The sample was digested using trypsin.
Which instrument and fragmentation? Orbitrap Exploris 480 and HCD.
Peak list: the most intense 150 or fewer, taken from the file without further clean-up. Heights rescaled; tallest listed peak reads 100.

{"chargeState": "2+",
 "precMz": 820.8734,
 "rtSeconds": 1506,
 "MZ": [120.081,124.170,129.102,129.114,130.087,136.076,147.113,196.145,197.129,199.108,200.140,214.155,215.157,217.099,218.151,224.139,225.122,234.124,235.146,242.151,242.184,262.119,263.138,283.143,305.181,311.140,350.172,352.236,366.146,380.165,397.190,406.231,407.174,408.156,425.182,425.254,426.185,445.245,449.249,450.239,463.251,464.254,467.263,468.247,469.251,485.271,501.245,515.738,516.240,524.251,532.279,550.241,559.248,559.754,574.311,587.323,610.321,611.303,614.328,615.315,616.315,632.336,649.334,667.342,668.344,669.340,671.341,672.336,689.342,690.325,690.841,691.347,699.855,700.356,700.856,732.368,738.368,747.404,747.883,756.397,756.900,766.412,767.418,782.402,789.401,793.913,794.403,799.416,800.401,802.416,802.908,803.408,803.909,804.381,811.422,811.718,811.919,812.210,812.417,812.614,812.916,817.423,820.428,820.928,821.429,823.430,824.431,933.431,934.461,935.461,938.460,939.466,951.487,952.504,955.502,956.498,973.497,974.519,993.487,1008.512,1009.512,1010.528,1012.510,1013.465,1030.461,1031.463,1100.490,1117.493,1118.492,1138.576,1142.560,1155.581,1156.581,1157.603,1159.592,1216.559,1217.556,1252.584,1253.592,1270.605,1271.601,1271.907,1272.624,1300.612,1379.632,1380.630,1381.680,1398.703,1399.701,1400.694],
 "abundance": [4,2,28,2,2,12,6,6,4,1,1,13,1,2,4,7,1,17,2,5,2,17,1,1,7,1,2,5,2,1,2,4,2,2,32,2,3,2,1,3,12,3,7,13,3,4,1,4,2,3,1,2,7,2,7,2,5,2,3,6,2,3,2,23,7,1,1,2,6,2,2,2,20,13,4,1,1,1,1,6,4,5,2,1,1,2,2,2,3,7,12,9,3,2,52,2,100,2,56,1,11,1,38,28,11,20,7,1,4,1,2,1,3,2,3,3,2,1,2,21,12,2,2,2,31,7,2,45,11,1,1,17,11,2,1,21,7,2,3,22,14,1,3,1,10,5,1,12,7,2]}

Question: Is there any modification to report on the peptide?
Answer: No, nothing to report.

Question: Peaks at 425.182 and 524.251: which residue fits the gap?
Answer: The two peaks differ by 99.069; this matches valine (V), residue mass 99.068.

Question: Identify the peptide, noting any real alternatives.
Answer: NFYVSPEDDYHVR [99%]

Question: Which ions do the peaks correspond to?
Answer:
- 120.081: F immonium
- 129.114: R immonium
- 136.076: Y immonium
- 234.124: a2+
- 262.119: b2+
- 350.172: internal-YVS
- 397.190: a3+
- 407.174: b3-H2O+
- 408.156: b3-NH3+
- 425.182: b3+
- 426.185: b3+ isotope
- 515.738: y8++
- 516.240: y8++ isotope
- 524.251: b4+
- 550.241: y9-H2O++
- 559.248: y9++
- 559.754: y9++ isotope
- 574.311: y4+
- 689.342: y5+
- 1030.461: y8+
- 1031.463: y8+ isotope
- 1117.493: y9+
- 1118.492: y9+ isotope
- 1216.559: y10+
- 1217.556: y10+ isotope
- 1379.632: y11+
- 1380.630: y11+ isotope
Probable second peptide in the scan: QLKDFGQGVGFGTSAK/2 at m/z 820.43, with y1+ 147.113, y2+ 218.151, b2+ 242.151, y3+ 305.181, y4+ 406.231, y5+ 463.251, b4+ 485.271, y6+ 610.321, y7+ 667.342, y8+ 766.412, b7+ 817.423, y9+ 823.430, y10+ 951.487, y11+ 1008.512, y12+ 1155.581, y13+ 1270.605, y14+ 1398.703